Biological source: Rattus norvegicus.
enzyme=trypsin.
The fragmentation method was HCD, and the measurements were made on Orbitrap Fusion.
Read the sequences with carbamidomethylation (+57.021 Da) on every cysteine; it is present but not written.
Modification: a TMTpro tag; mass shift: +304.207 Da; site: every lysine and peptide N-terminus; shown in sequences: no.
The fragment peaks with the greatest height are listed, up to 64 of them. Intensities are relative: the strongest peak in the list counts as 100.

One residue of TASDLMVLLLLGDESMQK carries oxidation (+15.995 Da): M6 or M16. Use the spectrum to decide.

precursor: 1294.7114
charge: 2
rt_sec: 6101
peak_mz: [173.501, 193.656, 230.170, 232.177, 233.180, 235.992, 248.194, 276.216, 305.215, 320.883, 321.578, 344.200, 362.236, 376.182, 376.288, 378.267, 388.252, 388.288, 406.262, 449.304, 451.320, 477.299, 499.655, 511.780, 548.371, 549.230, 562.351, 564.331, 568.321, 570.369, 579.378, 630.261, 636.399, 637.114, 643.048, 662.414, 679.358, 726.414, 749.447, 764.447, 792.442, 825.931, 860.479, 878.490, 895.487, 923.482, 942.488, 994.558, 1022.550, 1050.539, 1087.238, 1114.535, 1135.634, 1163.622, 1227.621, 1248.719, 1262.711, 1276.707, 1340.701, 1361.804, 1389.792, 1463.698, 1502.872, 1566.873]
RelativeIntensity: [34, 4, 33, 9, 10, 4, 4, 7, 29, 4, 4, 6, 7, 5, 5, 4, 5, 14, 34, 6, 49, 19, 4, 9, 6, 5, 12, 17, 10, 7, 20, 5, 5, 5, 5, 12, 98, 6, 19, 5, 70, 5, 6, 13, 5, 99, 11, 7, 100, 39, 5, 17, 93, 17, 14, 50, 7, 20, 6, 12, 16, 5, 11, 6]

M16 carries the modification: TASDLMVLLLLGDESM(ox)QK. b6 at 923.482, b7 at 1022.550 and b8 at 1135.634 can be matched with the modification on M16, but not with it on M6.

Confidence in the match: very high
Identified fragments: cleaved tag 305.215 | internal-LMV 344.200 | a1 378.267 | b1 406.262 | a2 449.304 | y1 451.320 | b2 477.299 | y2-NH3 562.351 | b3 564.331 | y2 579.378 | y3-CH4SO 662.414 | b4 679.358 | y3 726.414 | y4-CH4SO 749.447 | a5 764.447 | b5 792.442 | y5-CH4SO 878.490 | a6 895.487 | b6 923.482 | y5 942.488 | a7 994.558 | b7 1022.550 | y7-CH4SO 1050.539 | y7 1114.535 | b8 1135.634 | y8-CH4SO 1163.622 | y8 1227.621 | b9 1248.719 | parent-CH4SO 2+ 1262.711 | y9-CH4SO 1276.707 | y9 1340.701 | b10 1361.804 | y10-CH4SO 1389.792 | y11-CH4SO 1502.872 | y11 1566.873